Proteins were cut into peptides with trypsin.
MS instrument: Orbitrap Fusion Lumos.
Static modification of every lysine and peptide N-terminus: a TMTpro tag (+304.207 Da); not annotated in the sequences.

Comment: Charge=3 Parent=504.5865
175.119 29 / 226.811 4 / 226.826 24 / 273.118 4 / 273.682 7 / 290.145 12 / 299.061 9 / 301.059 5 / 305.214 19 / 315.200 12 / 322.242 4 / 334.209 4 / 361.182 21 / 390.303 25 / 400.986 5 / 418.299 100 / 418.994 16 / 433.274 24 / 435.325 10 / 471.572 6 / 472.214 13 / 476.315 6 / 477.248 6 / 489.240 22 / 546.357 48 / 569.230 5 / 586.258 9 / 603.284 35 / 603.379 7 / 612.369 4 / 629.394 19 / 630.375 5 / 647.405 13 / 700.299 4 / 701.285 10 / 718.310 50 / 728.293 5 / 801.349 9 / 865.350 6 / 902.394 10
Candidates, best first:
  IQTM(+15.99)DNQADR 99%
Chemical formula: C54[13C]7H103N17[15N]2O23S
Share of listed intensity explained: 74%
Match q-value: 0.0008
Residues the ladder does not order: none
Identified fragments: 175.119 is y1; 290.145 is y2; 361.182 is y3; 489.240 is y4; 603.284 is y5; 718.310 is y6; 865.350 is y7; 418.299 is b1; 546.357 is b2; 647.405 is b3; 273.118 is y2-NH3; 472.214 is y4-NH3; 586.258 is y5-NH3; 700.299 is y6-H2O; 701.285 is y6-NH3; 801.349 is y7-CH4SO; 902.394 is y8-CH4SO; 629.394 is b3-H2O; 630.375 is b3-NH3; 390.303 is a1; 305.214 is tag ion